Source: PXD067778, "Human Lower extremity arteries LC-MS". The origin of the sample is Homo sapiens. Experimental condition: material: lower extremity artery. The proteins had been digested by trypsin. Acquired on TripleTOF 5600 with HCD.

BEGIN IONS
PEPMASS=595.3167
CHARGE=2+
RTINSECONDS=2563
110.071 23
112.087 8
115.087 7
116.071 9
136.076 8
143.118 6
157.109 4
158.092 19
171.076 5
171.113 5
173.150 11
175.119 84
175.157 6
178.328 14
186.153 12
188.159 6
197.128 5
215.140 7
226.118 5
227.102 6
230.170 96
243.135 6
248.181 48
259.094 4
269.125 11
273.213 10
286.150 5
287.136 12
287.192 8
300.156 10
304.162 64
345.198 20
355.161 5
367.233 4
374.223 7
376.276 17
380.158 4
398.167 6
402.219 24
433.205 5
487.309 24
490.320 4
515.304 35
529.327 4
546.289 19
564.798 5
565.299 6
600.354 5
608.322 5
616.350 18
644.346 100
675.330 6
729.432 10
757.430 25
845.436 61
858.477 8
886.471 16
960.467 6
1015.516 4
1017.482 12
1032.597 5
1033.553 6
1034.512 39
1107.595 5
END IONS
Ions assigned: 112.087 (R-NH3 immonium), 143.118 (internal GI-CO), 157.109 (y1-H2O), 158.092 (y1-NH3), 171.113 (internal GI), 175.119 (y1), 215.140 (internal IE-CO), 230.170 (intact tag), 243.135 (internal IE), 259.094 (internal EE), 286.150 (y2-H2O), 287.136 (y2-NH3), 300.156 (internal GIE), 304.162 (y2), 345.198 (b1), 374.223 (a2), 402.219 (b2), 433.205 (y3), 487.309 (a3), 515.304 (b3), 546.289 (y4), 616.350 (a4), 644.346 (b4), 675.330 (y5), 729.432 (a5), 757.430 (b5), 845.436 (y7), 858.477 (a6), 886.471 (b6), 1015.516 (b7)
Best match: (tmt)-DGIEIEER
P(correct): 99%
Could also be: none
Modifications: a TMT 6/10/11-plex tag on the N-terminus | Formula: C47[13C]4H85N12[15N]O19 | Monoisotopic mass: 1188.6189 Da | Backbone bonds with an ion: 7 of 7 | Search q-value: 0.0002 | Protein's organism: Homo sapiens | Measured neutral mass: 1188.619 Da | Residues whose order the peaks leave open: none